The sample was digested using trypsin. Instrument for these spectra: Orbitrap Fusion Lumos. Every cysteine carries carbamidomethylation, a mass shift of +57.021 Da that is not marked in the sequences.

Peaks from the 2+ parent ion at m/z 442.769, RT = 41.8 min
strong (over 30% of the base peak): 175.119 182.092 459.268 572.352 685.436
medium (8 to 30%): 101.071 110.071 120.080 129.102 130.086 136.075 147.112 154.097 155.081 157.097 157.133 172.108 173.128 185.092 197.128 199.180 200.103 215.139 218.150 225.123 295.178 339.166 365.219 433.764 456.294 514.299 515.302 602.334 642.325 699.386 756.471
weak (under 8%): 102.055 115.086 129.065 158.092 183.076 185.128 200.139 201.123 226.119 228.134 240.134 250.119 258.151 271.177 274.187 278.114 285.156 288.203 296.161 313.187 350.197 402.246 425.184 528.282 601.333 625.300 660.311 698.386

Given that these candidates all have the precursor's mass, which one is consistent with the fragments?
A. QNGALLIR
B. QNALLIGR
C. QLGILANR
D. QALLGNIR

D.

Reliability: 99%
Marked peaks: 175.119 y1+, 288.203 y2+, 402.246 y3+, 459.268 y4+, 572.352 y5+, 685.436 y6+, 756.471 y7+, 200.103 b2+, 313.187 b3+, 158.092 y1-NH3+, 271.177 y2-NH3+, 182.092 b2-H2O+, 183.076 b2-NH3+, 295.178 b3-H2O+, 296.161 b3-NH3+, 101.071 a1+, 172.108 a2+, 433.764 parent-H2O++, 157.133 internal AL-CO, 185.128 internal AL, 200.139 internal NI-CO, 228.134 internal NI, 285.156 internal LGN